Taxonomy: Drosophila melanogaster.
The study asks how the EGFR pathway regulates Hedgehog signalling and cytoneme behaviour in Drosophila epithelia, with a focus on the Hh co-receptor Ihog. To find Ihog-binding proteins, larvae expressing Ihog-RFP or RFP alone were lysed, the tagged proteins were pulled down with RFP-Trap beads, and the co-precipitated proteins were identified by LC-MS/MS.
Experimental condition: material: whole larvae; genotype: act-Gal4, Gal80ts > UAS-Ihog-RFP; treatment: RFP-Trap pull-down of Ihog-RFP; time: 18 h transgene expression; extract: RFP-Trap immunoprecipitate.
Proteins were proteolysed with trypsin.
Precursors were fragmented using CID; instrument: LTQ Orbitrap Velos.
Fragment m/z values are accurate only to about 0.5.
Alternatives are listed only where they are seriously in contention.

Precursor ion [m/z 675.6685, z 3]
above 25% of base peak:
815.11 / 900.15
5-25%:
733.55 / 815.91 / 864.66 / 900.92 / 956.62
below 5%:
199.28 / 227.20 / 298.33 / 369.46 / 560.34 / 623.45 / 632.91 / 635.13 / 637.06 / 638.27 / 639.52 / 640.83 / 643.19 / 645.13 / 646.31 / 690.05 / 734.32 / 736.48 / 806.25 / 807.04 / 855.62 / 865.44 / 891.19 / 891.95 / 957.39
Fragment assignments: 733.55 y13²⁺, 815.11 y14²⁺ +Y, 864.66 y15²⁺ +V, 900.15 y16²⁺ +A, 956.62 y17²⁺ +L, 638.27 y17³⁺, 227.20 b2 +IL, 298.33 b3 +A, 891.19 y16-H2O²⁺
Candidate: ILAVYSNNDNK[+57.0215]ESNTSAK - 30%; else ILAVYSNND[+57.0215]NKESNTSAK - 25%; else ILAVYSNNDNKE[+57.0215]SNTSAK - 15%
Measured neutral mass: 2023.984 Da